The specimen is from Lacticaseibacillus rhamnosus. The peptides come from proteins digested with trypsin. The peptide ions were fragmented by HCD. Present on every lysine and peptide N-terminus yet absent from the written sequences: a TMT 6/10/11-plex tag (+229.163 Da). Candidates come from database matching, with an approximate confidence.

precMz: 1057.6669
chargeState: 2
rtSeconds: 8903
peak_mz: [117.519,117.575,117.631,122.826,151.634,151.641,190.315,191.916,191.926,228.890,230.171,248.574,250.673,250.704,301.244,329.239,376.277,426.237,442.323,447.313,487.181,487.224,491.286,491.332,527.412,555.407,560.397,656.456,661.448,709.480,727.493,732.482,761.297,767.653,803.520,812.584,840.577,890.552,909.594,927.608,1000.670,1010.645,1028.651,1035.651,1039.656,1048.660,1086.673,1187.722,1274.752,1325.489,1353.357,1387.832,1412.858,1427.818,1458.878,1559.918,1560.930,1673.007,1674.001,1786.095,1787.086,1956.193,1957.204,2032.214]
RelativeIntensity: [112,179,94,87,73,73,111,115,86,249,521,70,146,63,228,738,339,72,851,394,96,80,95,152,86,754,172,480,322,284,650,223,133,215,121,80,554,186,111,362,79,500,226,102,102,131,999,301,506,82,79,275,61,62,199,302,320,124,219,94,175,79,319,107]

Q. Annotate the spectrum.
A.
230.171,cleaved tag
301.244,a1
329.239,b1
376.277,y1
426.237,int(PVSAA)
442.323,b2
447.313,y2
527.412,a3
555.407,b3
560.397,y3
656.456,b4
661.448,y4
709.480,b5-18
727.493,b5
732.482,y5
803.520,y6
812.584,a6
840.577,b6
890.552,y7
909.594,b7-18
927.608,b7
1010.645,b8-18
1028.651,b8
1048.660,prec-18^2+
1086.673,y9
1187.722,y10
1274.752,y11
1387.832,y12
1458.878,y13
1559.918,y14
1560.930,y14 13C
1673.007,y15
1674.001,y15 13C
1786.095,y16
1787.086,y16 13C

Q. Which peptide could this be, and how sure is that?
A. VLITALSTPVSAATLAK
Confidence: very high, 99%

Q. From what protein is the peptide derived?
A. Hydroxyacid dehydrogenase (BWR10_01095, A0A5P5ZB94), residues 48 to 64; number of other genes with the same peptide: 3.

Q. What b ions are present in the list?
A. b1, b2, b3, b4, b5, b6, b7 and b8.